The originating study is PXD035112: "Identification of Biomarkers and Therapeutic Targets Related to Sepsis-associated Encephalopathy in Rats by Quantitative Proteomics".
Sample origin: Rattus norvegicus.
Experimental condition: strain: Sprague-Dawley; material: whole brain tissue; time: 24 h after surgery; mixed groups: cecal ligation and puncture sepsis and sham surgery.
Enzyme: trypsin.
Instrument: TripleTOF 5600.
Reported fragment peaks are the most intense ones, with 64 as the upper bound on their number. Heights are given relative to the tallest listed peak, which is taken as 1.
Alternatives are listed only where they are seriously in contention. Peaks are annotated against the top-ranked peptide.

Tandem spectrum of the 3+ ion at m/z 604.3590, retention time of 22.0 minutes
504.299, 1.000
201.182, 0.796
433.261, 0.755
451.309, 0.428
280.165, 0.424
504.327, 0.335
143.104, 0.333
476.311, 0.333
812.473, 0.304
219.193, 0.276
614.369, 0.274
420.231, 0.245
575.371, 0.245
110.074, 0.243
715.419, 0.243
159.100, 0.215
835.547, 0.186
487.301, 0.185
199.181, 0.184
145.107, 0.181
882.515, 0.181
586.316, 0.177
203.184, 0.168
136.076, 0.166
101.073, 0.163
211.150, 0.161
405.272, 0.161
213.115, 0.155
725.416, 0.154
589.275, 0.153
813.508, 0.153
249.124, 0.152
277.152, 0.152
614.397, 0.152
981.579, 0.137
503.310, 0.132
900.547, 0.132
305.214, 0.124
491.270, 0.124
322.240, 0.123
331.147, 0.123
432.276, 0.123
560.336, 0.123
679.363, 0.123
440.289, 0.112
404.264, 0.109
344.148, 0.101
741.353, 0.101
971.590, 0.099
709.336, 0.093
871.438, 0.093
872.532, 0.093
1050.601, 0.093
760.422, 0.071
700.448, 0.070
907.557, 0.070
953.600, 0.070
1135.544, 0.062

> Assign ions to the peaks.
451.309,y1
614.369,y2
715.419,y3
812.473,y4
433.261,b1
504.299,b2
813.508,b5
900.547,b6
491.270,y6-NH3^2+
882.515,b6-H2O
981.579,b7-H2O
405.272,a1
476.311,a2
575.371,a3
136.076,immonium Y

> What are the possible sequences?
1. (+304.21)-QAVPISVPTYK(+304.21) - 99%

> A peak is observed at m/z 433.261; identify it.
The ion b1 gives the peak at m/z 433.261; it corresponds to the first residue (Q), charge 1+.

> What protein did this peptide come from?
Sorting nexin-27 (Snx27, Q8K4V4), residues 159 to 169.

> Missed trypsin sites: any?
There are none.